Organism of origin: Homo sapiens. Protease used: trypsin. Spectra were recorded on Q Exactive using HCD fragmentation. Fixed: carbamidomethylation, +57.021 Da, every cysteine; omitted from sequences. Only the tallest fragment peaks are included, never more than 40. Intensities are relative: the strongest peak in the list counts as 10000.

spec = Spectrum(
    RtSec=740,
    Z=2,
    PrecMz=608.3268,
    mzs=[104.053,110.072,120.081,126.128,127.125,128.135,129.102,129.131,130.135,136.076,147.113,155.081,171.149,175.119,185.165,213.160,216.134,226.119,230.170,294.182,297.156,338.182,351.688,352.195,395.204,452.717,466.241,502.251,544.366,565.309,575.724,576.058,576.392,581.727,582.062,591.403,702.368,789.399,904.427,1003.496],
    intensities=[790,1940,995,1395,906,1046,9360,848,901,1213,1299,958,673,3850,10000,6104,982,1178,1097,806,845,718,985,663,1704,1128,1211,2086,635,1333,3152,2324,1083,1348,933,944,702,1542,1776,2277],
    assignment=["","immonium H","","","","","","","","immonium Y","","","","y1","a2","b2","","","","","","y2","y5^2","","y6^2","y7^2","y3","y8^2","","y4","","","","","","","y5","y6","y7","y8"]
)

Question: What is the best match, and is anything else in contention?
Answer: LVVDSHVQYR
Reliability: confident
Alternative assignments: nothing close

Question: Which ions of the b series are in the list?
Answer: b2.

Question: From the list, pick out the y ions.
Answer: y1, y2, y3, y4, y5, y6, y7 and y8.

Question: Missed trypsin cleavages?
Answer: It has none.

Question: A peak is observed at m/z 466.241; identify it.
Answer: The ion observed at m/z 466.241 is y3. It represents the last 3 residues (QYR), charge 1+.